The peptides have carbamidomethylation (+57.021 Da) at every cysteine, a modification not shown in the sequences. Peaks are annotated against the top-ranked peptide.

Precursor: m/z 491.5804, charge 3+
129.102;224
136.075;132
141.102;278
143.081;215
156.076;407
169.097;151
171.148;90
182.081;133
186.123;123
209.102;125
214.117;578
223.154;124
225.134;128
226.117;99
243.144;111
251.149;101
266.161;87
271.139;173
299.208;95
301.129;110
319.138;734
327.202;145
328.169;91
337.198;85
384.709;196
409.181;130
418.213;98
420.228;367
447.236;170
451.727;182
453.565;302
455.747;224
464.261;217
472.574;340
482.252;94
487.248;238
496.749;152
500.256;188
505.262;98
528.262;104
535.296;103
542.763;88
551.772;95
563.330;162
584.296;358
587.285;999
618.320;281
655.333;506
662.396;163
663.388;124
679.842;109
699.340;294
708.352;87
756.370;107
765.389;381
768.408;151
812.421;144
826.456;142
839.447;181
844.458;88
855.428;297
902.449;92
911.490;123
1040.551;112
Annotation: 182.081 [y_1 +Y]; 319.138 [y_2 +H]; 418.213 [y_3 +V]; 618.320 [y_5 +SL]; 765.389 [y_6 +F]; 902.449 [y_7 +H]; 451.727 [y_7++]; 487.248 [y_8++ +A]; 551.772 [y_9++ +E]; 587.285 [y_10++ +A]; 472.574 [y_11+++ +K(+114.04)]; 500.256 [b_4]; 708.352 [b_6 +AH]; 855.428 [b_7 +F]; 528.262 [b_9++ +SL]; 301.129 [y_2-H2O]; 542.763 [y_9-H2O++]; 699.340 [y_11-H2O++]; 409.181 [internal AEAH]; 136.075 [imm Y]
Rank 1: GK(+114.04)AEAHFSLVHY
Assignment confidence: 99%
PTMs: a diglycine remnant of ubiquitin on K2 | Monoisotopic mass: 1471.7208 Da | Backbone bonds with an ion: 10 of 11 | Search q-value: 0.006 | Order taken from the database: S8-L9

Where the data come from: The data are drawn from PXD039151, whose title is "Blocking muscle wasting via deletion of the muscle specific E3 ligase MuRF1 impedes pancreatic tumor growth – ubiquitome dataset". The sample under study is from Mus musculus. The sample: material: tibialis anterior muscle (pooled); extract: diGly (K-ε-GG) ubiquitin remnant peptide enrichment. The sample was digested using trypsin. Spectra were acquired by HCD fragmentation; the instrument was Orbitrap Fusion Lumos.